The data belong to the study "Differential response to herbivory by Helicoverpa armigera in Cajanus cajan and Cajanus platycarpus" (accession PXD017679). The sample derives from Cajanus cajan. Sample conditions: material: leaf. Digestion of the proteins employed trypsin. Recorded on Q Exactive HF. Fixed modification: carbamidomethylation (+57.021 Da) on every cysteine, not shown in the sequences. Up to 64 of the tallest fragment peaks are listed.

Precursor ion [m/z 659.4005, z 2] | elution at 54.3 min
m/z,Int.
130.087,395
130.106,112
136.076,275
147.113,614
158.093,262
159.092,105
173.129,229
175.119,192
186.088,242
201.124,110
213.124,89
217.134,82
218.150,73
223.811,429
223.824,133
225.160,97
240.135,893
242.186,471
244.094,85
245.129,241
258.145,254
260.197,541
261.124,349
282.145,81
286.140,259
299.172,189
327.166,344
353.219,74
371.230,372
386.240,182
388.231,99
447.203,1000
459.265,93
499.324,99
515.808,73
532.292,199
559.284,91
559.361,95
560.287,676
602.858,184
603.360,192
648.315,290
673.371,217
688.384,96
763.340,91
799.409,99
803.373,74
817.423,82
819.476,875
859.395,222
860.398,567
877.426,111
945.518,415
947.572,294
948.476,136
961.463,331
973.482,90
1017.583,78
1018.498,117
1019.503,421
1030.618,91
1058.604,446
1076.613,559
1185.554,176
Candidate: LKEKPYWIIK (prob. 99%)
Formula: C66H104N14O14 | Monoisotopic mass: 1316.7856 Da | Error: +0.6 ppm | Matched intensity: 50% | Cleavages seen: 8 of 9 | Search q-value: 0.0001 | Protein match: Cysteine proteinase RD19a (KK1_033661, A0A151RQM7) | Position in protein: 318-327 | Protein's organism: Cajanus cajan | Neutral mass: 1316.786 Da | Order taken from the database: P5-Y6
Peak assignments: y1-NH3 = 130.087; imm Y = 136.076; y1 = 147.113; imm W = 159.092; b2-NH3 = 225.160; b2 = 242.186; y2 = 260.197; b3-H2O = 353.219; b3 = 371.230; int(KEK) = 386.240; int(PYW) = 447.203; b4 = 499.324; y4 = 559.361; int(PYWI) = 560.287; y9++ = 602.858; y9++ isotope = 603.360; int(PYWII) = 673.371; y6 = 819.476; b7 = 945.518; y7 = 947.572; b8 = 1058.604; y8 = 1076.613